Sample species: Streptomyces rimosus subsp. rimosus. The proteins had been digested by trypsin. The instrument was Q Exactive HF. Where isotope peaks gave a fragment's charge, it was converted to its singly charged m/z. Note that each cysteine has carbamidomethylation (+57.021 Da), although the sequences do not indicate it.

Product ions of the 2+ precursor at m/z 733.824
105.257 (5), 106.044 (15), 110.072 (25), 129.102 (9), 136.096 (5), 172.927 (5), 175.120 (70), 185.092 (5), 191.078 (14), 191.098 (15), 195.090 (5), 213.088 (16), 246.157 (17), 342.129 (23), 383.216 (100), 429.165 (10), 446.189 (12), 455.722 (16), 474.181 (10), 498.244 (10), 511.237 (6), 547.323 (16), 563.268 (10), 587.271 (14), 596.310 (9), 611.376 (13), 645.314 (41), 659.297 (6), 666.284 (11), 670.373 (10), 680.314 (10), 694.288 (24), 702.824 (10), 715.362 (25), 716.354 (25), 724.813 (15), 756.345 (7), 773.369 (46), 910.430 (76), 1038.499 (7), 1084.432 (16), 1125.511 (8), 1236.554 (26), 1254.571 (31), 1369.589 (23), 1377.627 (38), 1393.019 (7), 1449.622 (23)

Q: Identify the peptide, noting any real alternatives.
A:
* PDESQHQFDHAR (confident)

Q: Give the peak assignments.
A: 110.072 [imm H], 175.120 [y1], 185.092 [a2], 213.088 [b2], 246.157 [y2], 342.129 [b3], 383.216 [y3], 429.165 [b4], 455.722 [y7++], 498.244 [y4], 511.237 [y8-NH3++], 563.268 [y9++], 645.314 [y5], 666.284 [a6], 694.288 [b6], 724.813 [p-H2O++], 756.345 [y6-NH3], 773.369 [y6], 910.430 [y7], 1038.499 [y8], 1084.432 [b9], 1125.511 [y9], 1236.554 [y10-H2O], 1254.571 [y10], 1369.589 [y11]